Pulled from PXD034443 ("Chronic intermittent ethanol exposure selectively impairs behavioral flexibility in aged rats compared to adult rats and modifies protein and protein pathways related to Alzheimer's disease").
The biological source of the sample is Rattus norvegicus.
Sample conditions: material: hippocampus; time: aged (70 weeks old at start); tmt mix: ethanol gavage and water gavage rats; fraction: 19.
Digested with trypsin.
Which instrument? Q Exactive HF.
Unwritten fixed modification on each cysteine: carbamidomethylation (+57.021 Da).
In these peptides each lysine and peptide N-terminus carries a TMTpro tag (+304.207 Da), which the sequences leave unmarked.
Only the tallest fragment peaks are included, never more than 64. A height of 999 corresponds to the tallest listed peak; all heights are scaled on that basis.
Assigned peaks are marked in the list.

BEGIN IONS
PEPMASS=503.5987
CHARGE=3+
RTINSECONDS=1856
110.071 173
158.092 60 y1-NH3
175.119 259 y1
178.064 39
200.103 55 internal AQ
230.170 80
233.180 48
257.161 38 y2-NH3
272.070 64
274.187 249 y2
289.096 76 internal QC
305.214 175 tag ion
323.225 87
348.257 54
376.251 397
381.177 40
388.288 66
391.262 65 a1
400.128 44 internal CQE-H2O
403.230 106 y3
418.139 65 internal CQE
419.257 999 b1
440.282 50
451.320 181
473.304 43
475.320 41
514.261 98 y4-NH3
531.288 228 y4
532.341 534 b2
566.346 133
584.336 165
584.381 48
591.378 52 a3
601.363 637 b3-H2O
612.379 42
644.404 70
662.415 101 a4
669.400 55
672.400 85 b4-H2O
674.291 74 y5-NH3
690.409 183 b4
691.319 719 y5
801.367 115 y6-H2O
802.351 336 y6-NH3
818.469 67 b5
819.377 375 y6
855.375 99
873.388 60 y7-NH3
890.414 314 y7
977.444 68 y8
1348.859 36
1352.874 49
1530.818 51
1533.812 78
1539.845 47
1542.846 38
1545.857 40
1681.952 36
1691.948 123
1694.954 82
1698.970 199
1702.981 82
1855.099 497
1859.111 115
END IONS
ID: NLSAQCQEVR
Posterior probability: 99%
Elemental formula: C55[13C]7H106N18[15N]2O21S | Calculated mass: 1507.7738 Da | Explained intensity: 64% | Species: Rattus norvegicus | Observed mass: 1507.774 Da | Residues the ladder does not order: none